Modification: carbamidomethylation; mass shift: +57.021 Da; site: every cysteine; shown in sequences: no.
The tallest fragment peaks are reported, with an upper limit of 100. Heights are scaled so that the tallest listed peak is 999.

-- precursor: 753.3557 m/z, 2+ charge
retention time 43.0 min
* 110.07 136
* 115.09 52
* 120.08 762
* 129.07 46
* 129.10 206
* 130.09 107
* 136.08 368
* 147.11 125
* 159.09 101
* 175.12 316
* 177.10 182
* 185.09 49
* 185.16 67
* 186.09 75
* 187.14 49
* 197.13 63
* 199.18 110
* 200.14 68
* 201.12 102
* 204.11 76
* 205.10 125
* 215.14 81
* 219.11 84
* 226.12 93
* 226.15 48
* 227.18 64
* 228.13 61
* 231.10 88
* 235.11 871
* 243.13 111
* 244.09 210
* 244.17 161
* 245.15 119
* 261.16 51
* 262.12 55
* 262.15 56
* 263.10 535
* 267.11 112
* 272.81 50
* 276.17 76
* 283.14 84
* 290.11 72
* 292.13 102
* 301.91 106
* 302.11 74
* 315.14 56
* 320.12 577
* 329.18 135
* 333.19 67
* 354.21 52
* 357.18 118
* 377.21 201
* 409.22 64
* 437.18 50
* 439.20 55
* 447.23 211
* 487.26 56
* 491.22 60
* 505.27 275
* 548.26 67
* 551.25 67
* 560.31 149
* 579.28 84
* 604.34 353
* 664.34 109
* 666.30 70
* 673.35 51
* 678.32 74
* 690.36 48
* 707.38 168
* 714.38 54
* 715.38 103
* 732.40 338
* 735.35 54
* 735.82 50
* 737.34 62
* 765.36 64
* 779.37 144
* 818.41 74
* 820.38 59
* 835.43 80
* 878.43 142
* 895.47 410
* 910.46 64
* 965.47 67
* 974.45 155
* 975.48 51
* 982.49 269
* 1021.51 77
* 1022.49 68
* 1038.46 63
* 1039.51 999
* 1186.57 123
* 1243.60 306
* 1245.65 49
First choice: DFGFGSYQVQTTR
How sure: confident
Chemical formula: C67H96N18O22
Calculated monoisotopic mass: 1504.6947 Da
Matched intensity: 60%
Backbone bonds with an ion: 11 of 12
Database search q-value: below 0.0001
Neutral mass: 1504.697 Da
Order taken from the database: D1-F2
Fragment ions: 175.12 (y1); 276.17 (y2); 377.21 (y3); 505.27 (y4); 604.34 (y5); 732.40 (y6); 895.47 (y7); 982.49 (y8); 1039.51 (y9); 1186.57 (y10); 1243.60 (y11); 263.10 (b2); 320.12 (b3); 487.26 (y4-H2O); 714.38 (y6-H2O); 715.38 (y6-NH3); 878.43 (y7-NH3); 965.47 (y8-NH3); 1021.51 (y9-H2O); 1022.49 (y9-NH3); 302.11 (b3-H2O); 235.11 (a2); 292.13 (a3); 177.10 (internal FG-CO); 200.14 (internal QV-CO); 205.10 (internal FG); 228.13 (internal QV); 262.12 (internal GFG); 329.18 (internal VQT); 120.08 (imm. F); 136.08 (imm. Y)

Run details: The peptides result from digestion with trypsin. Instrument: Q Exactive, HCD.